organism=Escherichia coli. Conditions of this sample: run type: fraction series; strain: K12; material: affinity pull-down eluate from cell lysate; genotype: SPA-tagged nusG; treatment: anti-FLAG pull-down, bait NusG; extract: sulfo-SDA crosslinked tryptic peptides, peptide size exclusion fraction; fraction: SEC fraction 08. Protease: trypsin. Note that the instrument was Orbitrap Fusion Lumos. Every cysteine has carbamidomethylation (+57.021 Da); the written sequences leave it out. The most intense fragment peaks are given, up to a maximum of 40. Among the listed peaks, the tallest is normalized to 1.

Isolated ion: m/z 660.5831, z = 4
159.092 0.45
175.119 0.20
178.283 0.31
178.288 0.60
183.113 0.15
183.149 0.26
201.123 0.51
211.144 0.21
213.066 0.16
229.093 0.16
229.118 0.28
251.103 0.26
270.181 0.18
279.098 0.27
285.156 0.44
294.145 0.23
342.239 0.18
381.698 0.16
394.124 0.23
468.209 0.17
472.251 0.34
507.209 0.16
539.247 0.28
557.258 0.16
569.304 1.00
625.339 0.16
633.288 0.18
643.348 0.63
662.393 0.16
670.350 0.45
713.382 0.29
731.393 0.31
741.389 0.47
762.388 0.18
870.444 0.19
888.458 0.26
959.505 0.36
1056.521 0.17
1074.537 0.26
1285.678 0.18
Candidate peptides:
* EVEQALESAVNNAPIWFATPPAER (confidence 0.90)
Modifications: none
Explained intensity: 50%
Bonds covered: 9 of 23
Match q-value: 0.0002
Neutral mass: 2638.303 Da
Ion assignments:
- 175.12: y1
- 472.25: y4
- 569.30: y5
- 285.16: y5++
- 741.39: y7
- 888.46: y8
- 1074.54: y9
- 229.12: b2
- 557.26: b5
- 1056.52: b10
- 870.44: y8-H2O
- 468.21: b4-H2O
- 539.25: b5-H2O
- 201.12: a2
- 183.15: PI-CO internal
- 211.14: PI internal
- 229.09: NN internal
- 159.09: Imm-W